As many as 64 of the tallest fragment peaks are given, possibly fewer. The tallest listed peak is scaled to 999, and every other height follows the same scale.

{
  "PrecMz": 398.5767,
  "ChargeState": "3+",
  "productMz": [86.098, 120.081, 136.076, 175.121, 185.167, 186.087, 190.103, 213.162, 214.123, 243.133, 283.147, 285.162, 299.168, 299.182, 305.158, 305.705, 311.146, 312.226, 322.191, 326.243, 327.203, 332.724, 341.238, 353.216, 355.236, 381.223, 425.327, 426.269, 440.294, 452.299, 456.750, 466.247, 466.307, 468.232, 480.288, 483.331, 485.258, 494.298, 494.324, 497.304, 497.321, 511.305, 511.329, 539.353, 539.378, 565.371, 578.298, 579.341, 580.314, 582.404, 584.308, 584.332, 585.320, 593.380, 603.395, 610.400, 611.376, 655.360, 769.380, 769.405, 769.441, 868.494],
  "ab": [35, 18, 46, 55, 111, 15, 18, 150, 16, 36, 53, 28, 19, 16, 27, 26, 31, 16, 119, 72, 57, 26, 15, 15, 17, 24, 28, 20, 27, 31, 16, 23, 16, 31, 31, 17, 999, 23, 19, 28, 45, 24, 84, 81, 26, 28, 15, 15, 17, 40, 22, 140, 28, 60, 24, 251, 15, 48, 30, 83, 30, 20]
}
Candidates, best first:
  LVLVNAVYFR (prob. 99%)
PTMs: none
Chemical formula: C58H92N14O13
Calculated mass: 1192.6968 Da
Precursor mass error: +9.6 ppm
Matched intensity: 67%
Cleavages seen: 8 of 9
Measured neutral mass: 1192.708 Da
Ion assignments: 485.26: y3, 610.40: b6, 213.16: b2, 322.19: y2, 185.17: a2, 769.41: y6, 539.35: b5, 326.24: b3, 593.38: b6-NH3, 327.20: internal LVN, 175.12: y1, 655.36: y5, 136.08: immonium Y, 582.40: a6, 243.13: y3++, 86.10: immonium L/I, 468.23: y3-NH3, 305.16: y2-NH3, 584.31: y4, 120.08: immonium F

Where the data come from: Organism: Homo sapiens. Enzymatic digestion was performed using trypsin. Instrument of acquisition: TripleTOF 5600.